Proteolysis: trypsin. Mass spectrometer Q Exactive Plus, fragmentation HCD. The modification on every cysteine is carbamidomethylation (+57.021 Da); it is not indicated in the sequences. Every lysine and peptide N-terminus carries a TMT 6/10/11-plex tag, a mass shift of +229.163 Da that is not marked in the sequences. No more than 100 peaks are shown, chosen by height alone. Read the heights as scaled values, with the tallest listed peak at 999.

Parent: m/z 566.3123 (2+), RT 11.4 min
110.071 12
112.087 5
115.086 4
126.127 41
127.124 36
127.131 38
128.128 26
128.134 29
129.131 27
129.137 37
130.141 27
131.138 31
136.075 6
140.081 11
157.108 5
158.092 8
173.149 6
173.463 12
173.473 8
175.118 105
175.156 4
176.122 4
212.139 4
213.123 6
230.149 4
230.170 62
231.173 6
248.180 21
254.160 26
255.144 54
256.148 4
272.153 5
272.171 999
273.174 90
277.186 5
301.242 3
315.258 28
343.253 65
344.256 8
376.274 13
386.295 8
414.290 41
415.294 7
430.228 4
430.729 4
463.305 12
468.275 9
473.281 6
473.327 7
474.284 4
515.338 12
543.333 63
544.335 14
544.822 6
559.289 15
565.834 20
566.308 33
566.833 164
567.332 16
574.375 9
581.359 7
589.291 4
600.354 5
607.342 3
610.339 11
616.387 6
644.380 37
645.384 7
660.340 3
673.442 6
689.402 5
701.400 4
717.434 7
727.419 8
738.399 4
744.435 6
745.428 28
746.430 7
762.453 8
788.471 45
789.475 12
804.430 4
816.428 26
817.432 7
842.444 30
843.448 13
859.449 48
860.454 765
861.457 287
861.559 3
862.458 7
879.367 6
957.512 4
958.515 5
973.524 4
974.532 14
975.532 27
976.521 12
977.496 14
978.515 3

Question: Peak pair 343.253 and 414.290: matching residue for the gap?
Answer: The spacing of 71.037 matches alanine (A), whose residue mass is 71.037.

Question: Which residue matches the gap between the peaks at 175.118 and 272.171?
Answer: A difference of 97.053 is observed; it matches proline (P), residue mass 97.053.

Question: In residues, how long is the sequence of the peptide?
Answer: The peptide is 8 residues long.

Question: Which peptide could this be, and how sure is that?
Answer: LAETTDPR
ID confidence: near certain

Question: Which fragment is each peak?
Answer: y1 = 175.12; y2 = 272.17; y5 = 589.29; b1 = 343.25; b2 = 414.29; b3 = 543.33; b4 = 644.38; b5 = 745.43; b6 = 860.45; b7 = 957.51; y1-18 = 157.11; y1-17 = 158.09; y2-18 = 254.16; y2-17 = 255.14; b5-18 = 727.42; b6-18 = 842.44; a1 = 315.26; a2 = 386.30; a3 = 515.34; a4 = 616.39; a5 = 717.43; p^2+ = 566.31; R-17 immonium = 112.09; tag ion = 230.17; reporter ion = 126.13; reporter ion = 127.12; reporter ion = 127.13; reporter ion = 128.13; reporter ion = 128.13; reporter ion = 129.13; reporter ion = 129.14; reporter ion = 130.14; reporter ion = 131.14; y1 M+1 = 176.12; tag ion M+1 = 231.17; y2-17 M+1 = 256.15; y2 M+1 = 273.17; b1 M+1 = 344.26; b2 M+1 = 415.29; b3 M+1 = 544.34; b4 M+1 = 645.38; b5 M+1 = 746.43; b6-18 M+1 = 843.45; b6 M+1 = 861.46; b6 M+2 = 862.46

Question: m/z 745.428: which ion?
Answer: m/z 745.428 is identified as b5, representing the first 5 residues (LAETT), charge 1+.

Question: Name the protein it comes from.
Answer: non-specific serine/threonine protein kinase (CTHT_0034970, G0S6N1, Chaetomium thermophilum), residues 214 to 221.

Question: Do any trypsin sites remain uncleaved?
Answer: No site was missed.